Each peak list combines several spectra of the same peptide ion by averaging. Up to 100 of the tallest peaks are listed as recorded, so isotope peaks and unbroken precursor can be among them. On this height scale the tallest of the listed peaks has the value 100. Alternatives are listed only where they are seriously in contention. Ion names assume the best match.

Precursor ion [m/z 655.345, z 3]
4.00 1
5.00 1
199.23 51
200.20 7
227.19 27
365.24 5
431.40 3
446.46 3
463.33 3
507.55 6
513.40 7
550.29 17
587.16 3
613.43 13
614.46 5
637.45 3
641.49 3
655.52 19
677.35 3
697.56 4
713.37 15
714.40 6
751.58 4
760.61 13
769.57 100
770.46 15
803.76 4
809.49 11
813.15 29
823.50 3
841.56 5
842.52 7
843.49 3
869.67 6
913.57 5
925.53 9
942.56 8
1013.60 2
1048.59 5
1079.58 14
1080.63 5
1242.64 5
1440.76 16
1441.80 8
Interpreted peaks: 199.23 a2, 227.19 b2, 365.24 y3, 513.40 y13 3+, 613.43 y5, 614.46 y5 iso1, 760.61 y13-H2O 2+, 769.57 y13 2+, 813.15 y14 2+, 823.50 y7-H2O, 841.56 y7, 869.67 y15 2+, 925.53 y8-NH3, 942.56 y8, 1079.58 y9, 1080.63 y9 iso1, 1242.64 y10, 1440.76 y12, 1441.80 y12 iso1
Matches:
1) LLISPPTYHTLDFTSMK: 0.99
Modified residues: none | Theoretical neutral mass: 1963.0125 Da | Explained intensity: 68% | Cleavages seen: 10 of 16 | Stretches of unproven order: P6-T7, L11-D12, F13-T14, S15-K17

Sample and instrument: The sample was obtained from Zea mays. Fragment ions were generated by HCD. MS2 resolution: low (0.5 m/z tolerance).